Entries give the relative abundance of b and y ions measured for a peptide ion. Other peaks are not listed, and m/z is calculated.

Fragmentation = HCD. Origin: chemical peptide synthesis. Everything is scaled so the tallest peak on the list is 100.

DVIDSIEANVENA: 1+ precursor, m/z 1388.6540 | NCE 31
215.103; 55 b2 / 328.187; 56 b3 / 443.214; 52 b4 /
530.246; 100 b5 / 772.372; 29 b7 / 843.409; 42 b8 /
1056.521; 48 b10

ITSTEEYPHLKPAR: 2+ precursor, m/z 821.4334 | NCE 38
175.119; 20 y1 / 215.139; 15 b2 / 343.209; 49 y3 /
409.753; 16 y7^2 / 471.304; 27 y4 / 491.285; 3 y8^2 /
555.806; 3 y9^2 / 584.388; 20 y5 / 670.852; 3 y11^2 /
714.367; 2 y12^2 / 721.447; 16 y6 / 764.891; 2 y13^2 /
818.500; 100 y7 / 981.563; 30 y8 / 1058.479; 4 b9 /
1110.605; 22 y9 / 1239.648; 13 y10 / 1340.696; 10 y11 /
1427.728; 16 y12 / 1528.775; 7 y13

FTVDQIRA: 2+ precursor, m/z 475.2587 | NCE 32
246.156; 6 y2 / 249.123; 19 b2 / 359.240; 6 y3 /
487.299; 33 y4 / 602.326; 67 y5 / 701.394; 100 y6 /
802.442; 43 y7

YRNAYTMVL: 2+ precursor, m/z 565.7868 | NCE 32
132.102; 18 y1 / 231.170; 20 y2 / 320.172; 2 b2 /
385.185; 5 b6^2 / 434.215; 2 b3 / 450.705; 2 b7^2 /
505.252; 5 b4 / 668.315; 10 b5 / 769.363; 56 b6 /
900.403; 100 b7 / 999.472; 16 b8

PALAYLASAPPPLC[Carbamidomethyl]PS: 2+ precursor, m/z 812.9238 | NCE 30
169.097; 5 b2 / 203.103; 100 y2 / 282.181; 6 b3 /
353.218; 8 b4 / 363.133; 24 y3 / 516.282; 11 b5 /
573.270; 3 y5 / 629.366; 11 b6 / 670.323; 15 y6 /
700.403; 10 b7 / 767.376; 40 y7 / 787.435; 6 b8 /
858.472; 10 b9 / 955.525; 3 b10 / 1422.745; 3 b14

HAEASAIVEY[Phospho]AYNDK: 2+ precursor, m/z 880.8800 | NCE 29
147.113; 20 y1 / 209.103; 100 b2 / 338.146; 50 b3 /
680.336; 56 b7 / 779.405; 18 b8 / 853.313; 26 y6 /
908.447; 27 b9 / 982.355; 53 y7 / 1081.424; 70 y8 /
1194.508; 45 y9 / 1265.545; 21 y10 / 1352.577; 18 y11 /
1423.614; 51 y12 / 1552.657; 28 y13

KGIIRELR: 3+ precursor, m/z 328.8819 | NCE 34
175.119; 17 y1 / 287.177; 2 y4^2 / 288.203; 9 y2 /
343.719; 6 y5^2 / 400.261; 6 y6^2 / 417.246; 7 y3 /
428.772; 100 y7^2

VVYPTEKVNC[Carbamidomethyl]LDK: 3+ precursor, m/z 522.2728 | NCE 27
147.113; 3 y1 / 199.144; 22 b2 / 262.140; 2 y2 /
362.207; 2 b3 / 553.779; 9 y9^2 / 602.306; 66 y10^2 /
649.297; 2 y5 / 683.837; 100 y11^2 / 733.371; 13 y12^2 /
748.366; 3 y6 / 876.461; 2 y7 / 1005.503; 3 y8 /
1106.551; 3 y9 / 1203.604; 1 y10

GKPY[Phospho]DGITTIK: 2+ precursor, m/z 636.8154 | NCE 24
147.113; 2 y1 / 186.124; 11 b2 / 462.292; 1 y4 /
544.257; 100 y9^2 / 632.398; 1 y6 / 641.233; 1 b5 /
1087.507; 23 y9 / 1126.518; 1 b10

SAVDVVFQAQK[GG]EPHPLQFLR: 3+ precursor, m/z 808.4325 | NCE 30
159.076; 27 b2 / 175.119; 29 y1 / 258.145; 26 b3 /
288.203; 18 y2 / 373.172; 67 b4 / 472.240; 55 b5 /
504.293; 11 y8^2 / 571.309; 21 b6 / 689.883; 17 y10^2 /
753.912; 13 y11^2 / 773.467; 64 y6 / 789.431; 51 y12^2 /
853.460; 23 y13^2 / 926.995; 100 y14^2 / 976.529; 90 y15^2 /
1007.578; 78 y8 / 1083.576; 27 y17^2 / 1136.621; 19 y9

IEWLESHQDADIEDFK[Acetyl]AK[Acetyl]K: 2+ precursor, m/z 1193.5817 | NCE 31
147.113; 9 y1 / 243.134; 14 b2 / 317.218; 100 y2 /
388.255; 67 y3 / 429.213; 48 b3 / 558.361; 19 y4 /
705.429; 46 y5 / 814.899; 13 y13^2 / 820.456; 18 y6 /
858.415; 18 y14^2 / 1062.583; 20 y8 / 1072.518; 15 y17^2 /
1138.516; 19 b9 / 1177.610; 17 y9 / 1248.647; 36 y10 /
1324.580; 19 b11 / 1363.674; 18 y11 / 1491.733; 15 y12

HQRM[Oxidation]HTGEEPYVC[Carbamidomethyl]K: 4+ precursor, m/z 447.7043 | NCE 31
136.075; 26 immonium Y / 147.113; 16 y1 / 203.610; 1 y3^2 /
236.112; 1 b5^3 / 266.125; 6 b2 / 269.794; 3 b6^3 /
288.801; 4 b7^3 / 307.143; 92 y2 / 331.815; 14 b8^3 /
333.668; 61 y5^2 / 353.664; 15 b5^2 / 374.830; 13 b9^3 /
404.188; 8 b6^2 / 406.212; 79 y3 / 422.226; 4 b3 /
432.698; 21 b7^2 / 497.220; 91 b8^2 / 508.231; 1 y12^3 /
541.745; 1 y9^2 / 561.741; 100 b9^2 / 569.275; 59 y4 /
610.274; 13 y10^2 / 666.328; 43 y5 / 691.799; 5 b11^2 /
706.320; 5 b5